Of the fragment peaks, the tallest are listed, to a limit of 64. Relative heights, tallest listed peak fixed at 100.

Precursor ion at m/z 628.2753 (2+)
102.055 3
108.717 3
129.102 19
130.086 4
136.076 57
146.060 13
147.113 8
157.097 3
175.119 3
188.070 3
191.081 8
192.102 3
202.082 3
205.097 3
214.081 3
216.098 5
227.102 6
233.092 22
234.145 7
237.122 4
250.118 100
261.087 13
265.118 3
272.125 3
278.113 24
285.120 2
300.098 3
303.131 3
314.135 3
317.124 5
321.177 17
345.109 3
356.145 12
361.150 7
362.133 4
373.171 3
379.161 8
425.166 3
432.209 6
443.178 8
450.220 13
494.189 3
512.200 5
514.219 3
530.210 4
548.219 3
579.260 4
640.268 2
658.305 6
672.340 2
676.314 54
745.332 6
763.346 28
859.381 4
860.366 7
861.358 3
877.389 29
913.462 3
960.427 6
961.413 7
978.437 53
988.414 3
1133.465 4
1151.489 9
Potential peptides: {"NYTNSPEESSK": 0.99}
Chemical formula: C51H78N14O23
Theoretical neutral mass: 1254.5364 Da
Precursor error: -0.3 ppm
Organism: Homo sapiens
Precursor neutral mass: 1254.536 Da
Order not shown by the fragments: N1-Y2
Labelled peaks: 250.118 [a2] | 136.076 [Y immonium] | 676.314 [y6] | 978.437 [y9] | 877.389 [y8] | 763.346 [y7] | 278.113 [b2] | 129.102 [y1-H2O] | 321.177 [y3] | 450.220 [y4] | 261.087 [b2-NH3] | 356.145 [internal-PEE] | 147.113 [y1] | 443.178 [internal-SPEE] | 379.161 [b3] | 234.145 [y2] | 361.150 [b3-H2O] | 961.413 [y9-NH3] | 860.366 [y8-NH3] | 227.102 [internal-PE] | 960.427 [y9-H2O] | 432.209 [y4-H2O] | 658.305 [y6-H2O] | 745.332 [y7-H2O] | 216.098 [internal-TN] | 237.122 [internal-YT-CO] | 579.260 [y5] | 130.086 [y1-NH3] | 530.210 [internal-PEESS] | 859.381 [y8-H2O] | 362.133 [b3-NH3] | 265.118 [internal-YT] | 202.082 [internal-NS] | 303.131 [internal-TNS] | 373.171 [y7-H2O(2+)] | 314.135 [internal-SPE] | 102.055 [E immonium] | 285.120 [internal-TNS-H2O]

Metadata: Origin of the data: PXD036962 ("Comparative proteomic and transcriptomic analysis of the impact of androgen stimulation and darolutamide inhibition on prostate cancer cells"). Material from Homo sapiens was analysed. Conditions of this sample: strain: VCaP; material: prostate cancer cell line. The enzyme used for digestion was trypsin. The fragmentation method was HCD, and the measurements were made on Q Exactive Plus.